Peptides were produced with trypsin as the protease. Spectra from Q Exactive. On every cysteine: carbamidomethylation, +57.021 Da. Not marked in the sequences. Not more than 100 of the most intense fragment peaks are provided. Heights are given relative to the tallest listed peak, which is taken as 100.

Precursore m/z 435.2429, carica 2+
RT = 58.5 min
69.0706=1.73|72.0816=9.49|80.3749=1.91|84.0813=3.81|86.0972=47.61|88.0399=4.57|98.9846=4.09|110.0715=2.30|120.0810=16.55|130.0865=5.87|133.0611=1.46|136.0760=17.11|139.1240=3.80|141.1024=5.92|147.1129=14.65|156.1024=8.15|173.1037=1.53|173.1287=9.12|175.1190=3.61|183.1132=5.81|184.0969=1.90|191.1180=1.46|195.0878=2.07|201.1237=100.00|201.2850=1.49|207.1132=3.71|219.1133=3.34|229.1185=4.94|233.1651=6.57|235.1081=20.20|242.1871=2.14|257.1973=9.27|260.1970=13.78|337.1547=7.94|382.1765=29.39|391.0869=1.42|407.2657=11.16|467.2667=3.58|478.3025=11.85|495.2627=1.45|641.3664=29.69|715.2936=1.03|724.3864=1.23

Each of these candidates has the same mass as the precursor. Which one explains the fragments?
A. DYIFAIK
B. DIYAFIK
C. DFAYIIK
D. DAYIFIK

Option B, DIYAFIK. Matching the b and y ions to the spectrum gives 3 for A, 6 for B, 2 for C and 3 for D.

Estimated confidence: 98%
Peak identities: 147.1129 (y1 +K), 260.1970 (y2 +I), 407.2657 (y3 +F), 478.3025 (y4 +A), 641.3664 (y5 +Y), 229.1185 (b2 +DI), 130.0865 (y1-17), 242.1871 (y2-18), 88.0399 (a1), 201.1237 (a2), 191.1180 (AF-28 internal), 207.1132 (YA-28 internal), 219.1133 (AF internal), 235.1081 (YA internal), 382.1765 (YAF internal), 495.2627 (IYAF internal), 84.0813 (imm K-17), 86.0972 (imm L/I), 120.0810 (imm F), 136.0760 (imm Y)